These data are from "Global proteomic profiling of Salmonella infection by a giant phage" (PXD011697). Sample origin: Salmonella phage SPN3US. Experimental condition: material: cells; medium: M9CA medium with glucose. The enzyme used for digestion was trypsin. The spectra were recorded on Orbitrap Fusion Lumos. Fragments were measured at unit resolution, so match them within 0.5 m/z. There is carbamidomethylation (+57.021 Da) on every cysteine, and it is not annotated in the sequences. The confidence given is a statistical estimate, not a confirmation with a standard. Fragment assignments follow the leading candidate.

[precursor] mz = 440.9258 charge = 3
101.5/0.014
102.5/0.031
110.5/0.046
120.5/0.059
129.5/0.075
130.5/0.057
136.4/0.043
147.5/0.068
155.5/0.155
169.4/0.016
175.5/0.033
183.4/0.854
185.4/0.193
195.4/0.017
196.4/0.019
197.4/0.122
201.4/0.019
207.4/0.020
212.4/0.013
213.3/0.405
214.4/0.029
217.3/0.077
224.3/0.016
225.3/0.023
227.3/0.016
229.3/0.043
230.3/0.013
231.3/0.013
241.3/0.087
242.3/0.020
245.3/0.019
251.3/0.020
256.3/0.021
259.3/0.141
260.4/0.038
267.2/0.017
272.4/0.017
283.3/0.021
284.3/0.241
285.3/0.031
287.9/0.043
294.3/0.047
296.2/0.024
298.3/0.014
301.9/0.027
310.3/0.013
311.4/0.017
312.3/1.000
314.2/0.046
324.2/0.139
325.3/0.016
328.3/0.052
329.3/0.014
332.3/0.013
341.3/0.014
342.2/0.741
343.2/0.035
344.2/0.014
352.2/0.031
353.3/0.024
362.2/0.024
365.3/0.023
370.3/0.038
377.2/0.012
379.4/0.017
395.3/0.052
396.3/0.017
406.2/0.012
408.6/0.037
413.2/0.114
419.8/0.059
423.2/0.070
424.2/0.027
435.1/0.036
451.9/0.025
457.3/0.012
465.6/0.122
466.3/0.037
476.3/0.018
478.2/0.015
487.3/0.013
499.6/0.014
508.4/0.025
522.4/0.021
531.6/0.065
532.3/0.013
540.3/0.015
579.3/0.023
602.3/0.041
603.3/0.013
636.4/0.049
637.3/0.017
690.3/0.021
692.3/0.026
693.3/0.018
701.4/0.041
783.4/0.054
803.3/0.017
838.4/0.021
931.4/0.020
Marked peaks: 838.4 (y(7)) | 419.8 (y(7)(2+)) | 370.3 (b(3)) | 465.6 (b(8)-18(2+)) | 342.2 (a(3))
Plausible peptides:
1. QIQLHVDNILK, probability 99%
Modifications: none
Elemental formula: C59H101N17O17
Theoretical neutral mass: 1319.7561 Da
Mass error: -0.4 ppm
Intensity explained: 14%
Species: Salmonella phage
Measured neutral mass: 1319.756 Da